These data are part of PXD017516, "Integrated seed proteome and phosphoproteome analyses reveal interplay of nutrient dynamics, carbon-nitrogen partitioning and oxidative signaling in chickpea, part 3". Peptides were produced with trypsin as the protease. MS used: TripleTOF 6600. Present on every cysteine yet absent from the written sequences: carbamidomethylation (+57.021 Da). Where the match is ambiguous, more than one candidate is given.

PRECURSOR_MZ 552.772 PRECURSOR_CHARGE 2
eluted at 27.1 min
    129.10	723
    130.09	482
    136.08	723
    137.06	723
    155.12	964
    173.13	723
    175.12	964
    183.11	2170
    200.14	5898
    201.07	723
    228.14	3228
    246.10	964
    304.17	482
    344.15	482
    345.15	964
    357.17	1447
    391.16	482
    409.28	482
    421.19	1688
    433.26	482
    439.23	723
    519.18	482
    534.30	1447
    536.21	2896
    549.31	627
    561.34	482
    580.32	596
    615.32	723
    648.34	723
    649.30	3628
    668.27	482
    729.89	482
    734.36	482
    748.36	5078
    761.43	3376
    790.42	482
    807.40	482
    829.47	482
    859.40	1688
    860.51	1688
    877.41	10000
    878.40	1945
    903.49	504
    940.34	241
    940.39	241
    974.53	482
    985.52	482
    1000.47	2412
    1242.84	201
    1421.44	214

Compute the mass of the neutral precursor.
Applying (m/z − 1.00728) × 2 yields 1103.529 Da.

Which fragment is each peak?
y1 = 175.12 | a2 = 200.14 | b2 = 228.14 | b3 = 357.17 | y3 = 421.19 | b4-NH3 = 439.23 | y4-NH3 = 519.18 | y4 = 536.21 | y5 = 649.30 | y6 = 748.36 | y7-H2O = 859.40 | y7 = 877.41

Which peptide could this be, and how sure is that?
* NLEVIDMDR [99%]

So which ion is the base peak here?
The ion at m/z 877.41 is y7, corresponding to the last 7 residues (EVIDMDR), charge 1+.